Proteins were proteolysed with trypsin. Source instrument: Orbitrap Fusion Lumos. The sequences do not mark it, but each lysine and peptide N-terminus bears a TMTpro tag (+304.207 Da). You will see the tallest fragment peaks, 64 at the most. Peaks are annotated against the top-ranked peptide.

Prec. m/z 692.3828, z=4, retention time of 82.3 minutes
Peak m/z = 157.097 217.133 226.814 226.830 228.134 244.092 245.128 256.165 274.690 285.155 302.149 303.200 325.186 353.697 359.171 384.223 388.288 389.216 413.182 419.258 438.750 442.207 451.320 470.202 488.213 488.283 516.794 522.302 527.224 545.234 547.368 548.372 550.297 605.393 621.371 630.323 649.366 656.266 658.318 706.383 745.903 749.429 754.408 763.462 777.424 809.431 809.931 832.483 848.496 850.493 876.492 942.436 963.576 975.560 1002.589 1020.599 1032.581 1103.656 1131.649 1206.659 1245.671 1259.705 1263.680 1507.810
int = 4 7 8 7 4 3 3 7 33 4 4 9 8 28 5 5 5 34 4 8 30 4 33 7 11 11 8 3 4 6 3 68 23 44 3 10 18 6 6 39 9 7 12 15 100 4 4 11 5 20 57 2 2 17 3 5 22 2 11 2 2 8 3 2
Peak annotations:
157.097  int VG
217.133  int PF-CO
228.134  int VQ
244.092  int GGE
245.128  int PF
256.165  int VVG
274.690  y_2++
285.155  int GVQ
302.149  int PFG
303.200  y_3++
325.186  int VQP
359.171  int PFGG
384.223  int VGVQ
419.258  b_1
451.320  y_1
488.213  int PFGGE
522.302  a_2
545.234  int PFGGEG
548.372  y_2
550.297  b_2
605.393  y_3
621.371  a_3
649.366  b_3
706.383  b_4
749.429  a_5
754.408  y_13++
763.462  y_5
777.424  b_5
809.431  y_14-H2O++
809.931  y_14-H2O++ 13C
832.483  y_6-H2O
848.496  a_6
850.493  y_6
876.492  b_6
963.576  y_7
975.560  b_7
1002.589  y_8-H2O
1020.599  y_8
1032.581  b_8
1103.656  a_9
1131.649  b_9
1206.659  y_10
1245.671  y_11-H2O
1259.705  b_10
1263.680  y_11
1507.810  y_13
Rank 1: NMVGAVVGVQPFGGEGLSGTGPK
Confidence in the match: near certain
Mass error: -0.4 ppm
Intensity explained: 78%
Bonds covered: 19 of 22
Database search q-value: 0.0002
Order not shown by the fragments: P11-F12, G14-E15, G19-T20